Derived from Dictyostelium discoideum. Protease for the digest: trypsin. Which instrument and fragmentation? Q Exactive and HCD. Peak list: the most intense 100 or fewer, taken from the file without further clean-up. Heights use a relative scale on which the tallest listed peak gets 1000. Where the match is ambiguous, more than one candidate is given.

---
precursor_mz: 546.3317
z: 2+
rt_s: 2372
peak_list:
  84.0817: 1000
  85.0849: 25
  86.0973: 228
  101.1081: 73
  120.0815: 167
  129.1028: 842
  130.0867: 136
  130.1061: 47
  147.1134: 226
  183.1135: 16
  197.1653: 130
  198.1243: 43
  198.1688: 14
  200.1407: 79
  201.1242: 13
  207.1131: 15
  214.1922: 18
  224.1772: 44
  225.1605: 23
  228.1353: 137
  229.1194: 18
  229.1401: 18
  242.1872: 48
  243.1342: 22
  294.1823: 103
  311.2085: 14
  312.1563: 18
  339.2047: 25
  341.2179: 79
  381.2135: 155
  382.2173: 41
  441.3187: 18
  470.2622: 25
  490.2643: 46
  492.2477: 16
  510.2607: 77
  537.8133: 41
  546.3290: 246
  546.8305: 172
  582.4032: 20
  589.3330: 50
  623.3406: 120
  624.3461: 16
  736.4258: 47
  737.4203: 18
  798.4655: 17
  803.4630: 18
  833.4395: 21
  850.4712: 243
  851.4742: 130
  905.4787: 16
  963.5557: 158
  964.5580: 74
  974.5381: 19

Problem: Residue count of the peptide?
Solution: 9 residues long.

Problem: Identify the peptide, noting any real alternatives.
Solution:
1. KLNILESFK (firm)

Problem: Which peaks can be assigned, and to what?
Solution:
| m/z | ion |
|---|---|
| 147.1134 | y1+ |
| 294.1823 | y2+ |
| 381.2135 | y3+ |
| 510.2607 | y4+ |
| 623.3406 | y5+ |
| 736.4258 | y6+ |
| 850.4712 | y7+ |
| 963.5557 | y8+ |
| 242.1872 | b2+ |
| 582.4032 | b5+ |
| 129.1028 | y1-H2O+ |
| 130.0867 | y1-NH3+ |
| 492.2477 | y4-H2O+ |
| 833.4395 | y7-NH3+ |
| 224.1772 | b2-H2O+ |
| 225.1605 | b2-NH3+ |
| 339.2047 | b3-NH3+ |
| 101.1081 | a1+ |
| 214.1922 | a2+ |
| 537.8133 | parent-NH3++ |
| 546.3290 | parent++ |
| 200.1407 | LN-CO internal |
| 228.1353 | LN internal |
| 243.1342 | LE internal |
| 341.2179 | LNI internal |
| 470.2622 | NILE internal |
| 84.0817 | imm K-NH3 |
| 86.0973 | imm L/I |
| 120.0815 | imm F |
| 85.0849 | imm K-NH3 isotope |
| 130.1061 | y1-H2O+ isotope |
| 229.1401 | LN internal isotope |
| 382.2173 | y3+ isotope |
| 546.8305 | parent++ isotope |
| 624.3461 | y5+ isotope |
| 851.4742 | y7+ isotope |
| 964.5580 | y8+ isotope |

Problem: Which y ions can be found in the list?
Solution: y1, y2, y3, y4, y5, y6, y7 and y8.

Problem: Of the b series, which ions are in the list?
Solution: b2 and b5.